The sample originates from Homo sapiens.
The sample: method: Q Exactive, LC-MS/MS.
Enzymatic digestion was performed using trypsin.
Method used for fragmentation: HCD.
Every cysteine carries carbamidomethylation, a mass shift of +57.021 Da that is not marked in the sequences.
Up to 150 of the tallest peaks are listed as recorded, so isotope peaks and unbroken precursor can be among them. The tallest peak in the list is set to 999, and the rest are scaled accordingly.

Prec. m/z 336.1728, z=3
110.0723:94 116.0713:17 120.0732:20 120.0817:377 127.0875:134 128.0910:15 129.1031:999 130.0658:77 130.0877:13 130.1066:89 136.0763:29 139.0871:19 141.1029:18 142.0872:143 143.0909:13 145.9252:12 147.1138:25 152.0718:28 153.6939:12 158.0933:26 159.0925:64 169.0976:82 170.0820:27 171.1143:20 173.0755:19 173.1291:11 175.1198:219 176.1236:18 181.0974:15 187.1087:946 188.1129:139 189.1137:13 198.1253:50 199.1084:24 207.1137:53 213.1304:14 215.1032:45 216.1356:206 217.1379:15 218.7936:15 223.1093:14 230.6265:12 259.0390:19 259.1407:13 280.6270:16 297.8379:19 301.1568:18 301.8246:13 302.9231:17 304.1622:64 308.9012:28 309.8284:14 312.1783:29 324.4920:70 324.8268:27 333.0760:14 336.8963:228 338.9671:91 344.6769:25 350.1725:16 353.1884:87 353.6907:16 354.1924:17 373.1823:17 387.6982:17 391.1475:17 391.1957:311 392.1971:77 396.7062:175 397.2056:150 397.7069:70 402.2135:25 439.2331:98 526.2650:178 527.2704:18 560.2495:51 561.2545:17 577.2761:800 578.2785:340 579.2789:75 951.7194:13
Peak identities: y1 = 175.1198, y2 = 304.1622, y3 = 391.1957, y4 = 577.2761, y5(2+) = 353.1884, y6(2+) = 396.7062, b2 = 215.1032, y1-NH3 = 158.0933, y3-H2O = 373.1823, y4-NH3 = 560.2495, y4-NH3(2+) = 280.6270, y5-NH3(2+) = 344.6769, y6-H2O(2+) = 387.6982, a2 = 187.1087, internal-SK-H2O = 198.1253, internal-SK = 216.1356, internal-SKW = 402.2135, W immonium = 159.0925, y1 M+1 = 176.1236, a2 M+1 = 188.1129, internal-SK M+1 = 217.1379, y5(2+) M+1 = 353.6907, y3 M+1 = 392.1971, y6(2+) M+1 = 397.2056, y6(2+) M+2 = 397.7069, y4-NH3 M+1 = 561.2545, y4 M+1 = 578.2785, y4 M+2 = 579.2789
Matches:
1. DVSKWSER 99%
Elemental formula: C43H67N13O15
Share of listed intensity explained: 54%
Taxon: Homo sapiens